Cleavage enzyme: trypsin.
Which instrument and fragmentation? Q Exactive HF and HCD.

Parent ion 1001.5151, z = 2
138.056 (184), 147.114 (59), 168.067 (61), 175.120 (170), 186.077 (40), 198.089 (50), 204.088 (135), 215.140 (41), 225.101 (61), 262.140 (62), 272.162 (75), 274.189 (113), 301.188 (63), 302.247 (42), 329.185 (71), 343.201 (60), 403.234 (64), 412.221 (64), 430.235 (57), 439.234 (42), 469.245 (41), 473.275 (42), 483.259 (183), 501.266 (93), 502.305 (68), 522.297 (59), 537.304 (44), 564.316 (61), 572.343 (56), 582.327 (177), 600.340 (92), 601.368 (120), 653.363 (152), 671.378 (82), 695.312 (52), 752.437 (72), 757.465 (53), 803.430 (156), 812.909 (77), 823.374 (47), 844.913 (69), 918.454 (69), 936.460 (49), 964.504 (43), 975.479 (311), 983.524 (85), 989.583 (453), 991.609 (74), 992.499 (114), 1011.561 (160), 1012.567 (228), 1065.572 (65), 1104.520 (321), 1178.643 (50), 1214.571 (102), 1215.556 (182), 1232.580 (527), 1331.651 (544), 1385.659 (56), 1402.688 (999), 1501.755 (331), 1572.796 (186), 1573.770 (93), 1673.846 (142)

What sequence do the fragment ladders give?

At charge 2+, a precursor m/z of 1001.5151 gives a neutral mass of 2001.016 Da.

The y series is read from the C-terminus and starts from water plus a proton (19.018):
y1 175.120: +156.102 = R
y2 274.189: +99.069 = V
y3 403.234: +129.045 = E
y4 502.305: +99.071 = V
y5 601.368: +99.063 = V
y7 803.430: +202.062 = a gap, perhaps A + M, or D + S
y8 918.454: +115.024 = D
y9 975.479: +57.025 = G
y10 1104.520: +129.041 = E
y11 1232.580: +128.060 = Q
y12 1331.651: +99.071 = V
y13 1402.688: +71.037 = A
y14 1501.755: +99.067 = V
y15 1572.796: +71.041 = A
y16 1673.846: +101.050 = T
From the end of the y ladder to the whole peptide (MH+): 328.18 = a gap that this step does not resolve

b ladder as read from the N-terminus, with a proton (1.007) as the base:
b? 329.185: +328.178 = a gap that this step does not resolve
b? 430.235: +101.050 = T
b? 501.266: +71.031 = A
b? 600.340: +99.074 = V
b? 671.378: +71.038 = A

Reading, N- to C-terminus: [328.178 Da]TAVAVQEGD[202.062 Da]VVEVR (unresolved stretches are given as masses).

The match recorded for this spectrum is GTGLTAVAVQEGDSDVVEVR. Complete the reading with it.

328.178 Da is GTGL, whose residues add up to 328.175.
202.062 Da is SD, whose residues add up to 202.059.
Whole peptide: calculated 2001.001 Da, measured 2001.016.

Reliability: confident
Fragment matches:
ion	m/z
y1	175.120
b3-H2O	198.089
int. LT	215.140
int. TGL	272.162
y2	274.189
a4	301.188
b4	329.185
int. GLTA	343.201
y3	403.234
b5-H2O	412.221
b5	430.235
a6	473.275
b6-H2O	483.259
b6	501.266
y4	502.305
a7	572.343
b7-H2O	582.327
b7	600.340
y5	601.368
b8-H2O	653.363
b8	671.378
b9-H2O	752.437
y7	803.430
y8	918.454
y9	975.479
prec-H2O++	992.499
y10	1104.520
y11-H2O	1214.571
y11-NH3	1215.556
y11	1232.580
y12	1331.651
y13-NH3	1385.659
y13	1402.688
y14	1501.755
y15	1572.796
y16	1673.846